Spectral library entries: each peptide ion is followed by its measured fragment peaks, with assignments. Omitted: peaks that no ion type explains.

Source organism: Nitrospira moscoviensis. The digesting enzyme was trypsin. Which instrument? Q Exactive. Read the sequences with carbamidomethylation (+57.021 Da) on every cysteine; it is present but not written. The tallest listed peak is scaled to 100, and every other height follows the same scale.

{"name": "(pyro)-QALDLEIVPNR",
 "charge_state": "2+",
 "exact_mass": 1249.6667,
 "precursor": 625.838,
 "masses": [175.118, 296.159, 369.186, 383.189, 386.211, 411.186, 485.282, 524.270, 598.363, 653.308, 727.406, 840.478],
 "heights": [27, 20, 17, 11, 100, 76, 48, 25, 45, 10, 44, 10],
 "ann": ["y1", "b3", "y3-NH3", "a4", "y3", "b4", "y4", "b5", "y5", "b6", "y6", "y7"]}
Estimated confidence: 99%

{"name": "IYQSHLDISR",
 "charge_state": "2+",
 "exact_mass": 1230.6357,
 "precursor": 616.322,
 "masses": [86.097, 101.071, 110.071, 136.075, 175.118, 225.097, 249.159, 262.149, 277.153, 292.128, 370.702, 375.232, 405.213, 414.219, 469.243, 469.736, 490.260, 559.782, 603.345, 740.403, 827.431, 937.479, 938.449, 955.495, 1118.546],
 "heights": [100, 42, 26, 88, 34, 14, 73, 9, 20, 16, 26, 46, 13, 14, 17, 29, 34, 31, 37, 32, 63, 8, 22, 41, 11],
 "ann": ["immonium L/I", "immonium Q", "immonium H", "immonium Y", "y1", "SH internal", "a2", "y2", "b2", "YQ internal", "y6++", "y3", "b3", "y7++", "y8-H2O++", "y8-NH3++", "y4", "y9++", "y5", "y6", "y7", "y8-H2O", "y8-NH3", "y8", "y9"]}
Estimated confidence: 99%

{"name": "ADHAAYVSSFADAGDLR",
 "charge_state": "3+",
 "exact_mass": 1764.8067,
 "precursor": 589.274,
 "masses": [136.075, 158.091, 159.076, 175.119, 198.086, 271.176, 288.202, 315.143, 460.258, 466.203, 531.287, 629.271, 646.315, 717.344, 728.329],
 "heights": [24, 12, 37, 100, 11, 9, 49, 19, 8, 10, 19, 22, 16, 19, 10],
 "ann": ["immonium Y", "y1-NH3", "a2", "y1", "b4++", "y2-NH3", "y2", "b6++", "y4", "b5", "y5", "b6", "y6", "y7", "b7"]}
Estimated confidence: 99%

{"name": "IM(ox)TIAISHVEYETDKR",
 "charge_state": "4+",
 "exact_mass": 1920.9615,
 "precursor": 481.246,
 "masses": [136.075, 143.596, 157.133, 175.118, 185.127, 187.143, 197.102, 197.128, 201.122, 207.086, 209.138, 215.138, 221.094, 225.097, 229.117, 231.079, 237.134, 249.089, 251.138, 260.147, 261.126, 265.118, 268.164, 272.159, 286.174, 293.111, 298.176, 303.212, 306.154, 315.664, 320.171, 324.165, 338.181, 344.162, 348.165, 362.172, 366.175, 392.858, 406.200, 409.216, 418.239, 421.867, 433.209, 437.250, 453.206, 457.248, 470.718, 475.257, 502.264, 519.286, 520.255, 528.285, 588.782, 623.295, 630.319, 632.299, 648.328, 688.840, 715.357, 724.359, 780.899, 811.390, 922.421, 940.431, 1039.500, 1176.563, 1263.591],
 "heights": [11, 3, 13, 30, 8, 68, 7, 15, 4, 3, 5, 12, 4, 25, 3, 3, 9, 9, 3, 5, 8, 3, 2, 2, 5, 2, 2, 100, 2, 2, 3, 10, 4, 5, 3, 7, 4, 3, 2, 11, 5, 2, 3, 3, 6, 2, 2, 2, 2, 13, 2, 2, 15, 4, 2, 22, 9, 8, 4, 27, 5, 18, 5, 38, 26, 5, 8],
 "ann": ["immonium Y", "y2-NH3++", "IA-CO internal", "y1", "IA internal", "TI-CO internal", "SH-CO internal", "b2-CH4SO", "IS internal", "SH-H2O internal", "HV-CO internal", "TI internal", "M(ox)T-CO internal", "SH internal", "VE internal", "M(ox)T-H2O internal", "HV internal", "M(ox)T internal", "y4-H2O++", "y4++", "b2", "EY-CO internal", "TIA-H2O internal", "AIS internal", "TIA internal", "EY internal", "b3-CH4SO", "y2", "SHV-H2O internal", "y5-H2O++", "ISH-H2O internal", "SHV internal", "ISH internal", "b3-H2O", "HVE-H2O internal", "b3", "HVE internal", "y9+++", "y6++", "AISH internal", "y3", "y10+++", "M(ox)TIA internal", "ISHV internal", "SHVE internal", "b4-H2O", "y7++", "b4", "y4-NH3", "y4", "y8++", "b5-H2O", "y9++", "y10-H2O++", "y5-H2O", "y10++", "y5", "y11++", "y12-H2O++", "y12++", "y13++", "y6", "y7-H2O", "y7", "y8", "y9", "y10"]}
Estimated confidence: 99%

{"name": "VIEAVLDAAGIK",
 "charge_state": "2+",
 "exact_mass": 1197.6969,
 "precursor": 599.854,
 "masses": [84.045, 84.081, 86.097, 101.071, 102.055, 129.065, 129.102, 130.086, 143.117, 147.112, 171.112, 173.091, 183.076, 185.164, 187.071, 201.086, 201.123, 213.159, 215.139, 229.119, 243.132, 260.195, 282.144, 300.153, 314.169, 315.129, 317.217, 328.184, 342.201, 388.253, 399.221, 413.235, 459.290, 574.319, 687.402, 786.460, 857.506, 968.526, 969.510, 986.546],
 "heights": [4, 10, 100, 4, 5, 2, 19, 7, 3, 11, 4, 4, 2, 71, 2, 7, 4, 24, 5, 2, 3, 2, 2, 5, 3, 3, 10, 2, 5, 5, 3, 4, 12, 8, 15, 9, 9, 3, 2, 14],
 "ann": ["immonium E-H2O", "immonium K-NH3", "immonium L/I", "AG-CO internal", "immonium E", "AG internal", "y1-H2O", "y1-NH3", "AV-CO internal", "y1", "AV internal", "EA-CO internal", "EA-H2O internal", "a2", "DA internal", "EA internal", "LD-CO internal", "b2", "IE-CO internal", "LD internal", "IE internal", "y2", "EAV-H2O internal", "EAV internal", "IEA internal", "DAAG internal", "y3", "VLD internal", "b3", "y4", "AVLD internal", "b4", "y5", "y6", "y7", "y8", "y9", "y10-H2O", "y10-NH3", "y10"]}
Estimated confidence: 99%

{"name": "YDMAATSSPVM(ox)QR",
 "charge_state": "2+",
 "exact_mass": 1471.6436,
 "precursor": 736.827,
 "masses": [104.053, 136.075, 175.118, 279.096, 410.136, 582.330, 646.329, 820.386, 857.439, 992.479],
 "heights": [54, 89, 76, 100, 25, 32, 55, 45, 68, 30],
 "ann": ["immonium M", "immonium Y", "y1", "b2", "b3", "y5-CH4SO", "y5", "y7", "y8-CH4SO", "y9"]}
Estimated confidence: 99%